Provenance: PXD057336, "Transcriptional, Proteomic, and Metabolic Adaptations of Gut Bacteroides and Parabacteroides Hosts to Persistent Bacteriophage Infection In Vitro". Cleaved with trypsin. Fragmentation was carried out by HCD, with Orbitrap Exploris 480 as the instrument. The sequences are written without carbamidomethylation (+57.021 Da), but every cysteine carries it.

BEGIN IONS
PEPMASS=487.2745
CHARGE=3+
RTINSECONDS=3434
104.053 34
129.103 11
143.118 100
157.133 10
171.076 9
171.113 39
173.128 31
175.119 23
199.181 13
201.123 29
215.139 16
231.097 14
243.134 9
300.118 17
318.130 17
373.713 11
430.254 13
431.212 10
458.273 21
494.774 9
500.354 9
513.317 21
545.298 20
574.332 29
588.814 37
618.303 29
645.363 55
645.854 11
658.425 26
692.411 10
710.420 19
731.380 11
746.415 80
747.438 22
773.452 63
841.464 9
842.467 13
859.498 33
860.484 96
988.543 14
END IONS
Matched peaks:
- a2, 143.12
- y7, 746.42
- y6, 645.36
- b2, 171.11
- y11++, 588.81
- y8, 859.50
- y5, 574.33
- y1, 175.12
- y10++, 545.30
- internal-STE-H2O, 300.12
- internal-STE, 318.13
- internal-IT, 215.14
- y9, 988.54
- internal-TE, 231.10
- y8++, 430.25
- y8-NH3, 842.47
- y7++, 373.71
- internal-LSTE, 431.21
- y9++, 494.77
- internal-EI, 243.13
Best candidate: GLLSTEITAGDVKR (confidence 99%)
Mods: none | Calculated monoisotopic mass: 1458.8042 Da | Error: -1.7 ppm | Matched intensity: 53% | Bonds covered: 9 of 13 | Neutral mass: 1458.802 Da | Order not shown by the fragments: G1-L2, G10-K13
Looks chimeric with: ISDGTLVLR, 2+, precursor 487.29. Ions: b2 201.12, y4 500.35, y6 658.43, y7 773.45, y8 860.48